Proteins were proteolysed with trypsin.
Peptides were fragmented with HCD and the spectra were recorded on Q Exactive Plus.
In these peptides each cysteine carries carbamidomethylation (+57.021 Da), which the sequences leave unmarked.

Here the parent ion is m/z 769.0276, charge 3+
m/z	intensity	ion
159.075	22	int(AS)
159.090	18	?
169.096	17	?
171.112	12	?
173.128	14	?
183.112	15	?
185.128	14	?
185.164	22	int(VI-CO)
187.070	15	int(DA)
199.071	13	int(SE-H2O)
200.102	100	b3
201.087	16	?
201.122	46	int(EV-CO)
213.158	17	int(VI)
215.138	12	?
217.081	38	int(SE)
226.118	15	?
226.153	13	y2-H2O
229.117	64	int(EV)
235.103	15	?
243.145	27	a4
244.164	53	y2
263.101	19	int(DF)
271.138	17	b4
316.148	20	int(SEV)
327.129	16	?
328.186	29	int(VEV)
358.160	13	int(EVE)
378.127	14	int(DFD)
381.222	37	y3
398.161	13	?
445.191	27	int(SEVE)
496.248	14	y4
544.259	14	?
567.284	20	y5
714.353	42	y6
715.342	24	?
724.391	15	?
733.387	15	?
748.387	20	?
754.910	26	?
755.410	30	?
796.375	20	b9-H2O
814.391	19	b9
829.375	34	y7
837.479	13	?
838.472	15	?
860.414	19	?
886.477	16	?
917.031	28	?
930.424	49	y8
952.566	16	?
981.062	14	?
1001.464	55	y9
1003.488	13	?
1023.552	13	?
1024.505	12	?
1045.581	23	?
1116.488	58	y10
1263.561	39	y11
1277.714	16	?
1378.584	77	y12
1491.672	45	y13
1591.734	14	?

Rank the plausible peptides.
AAGASEVEVIDFDATDFAN[+0.9840]HPK
Chance of being right: 0.99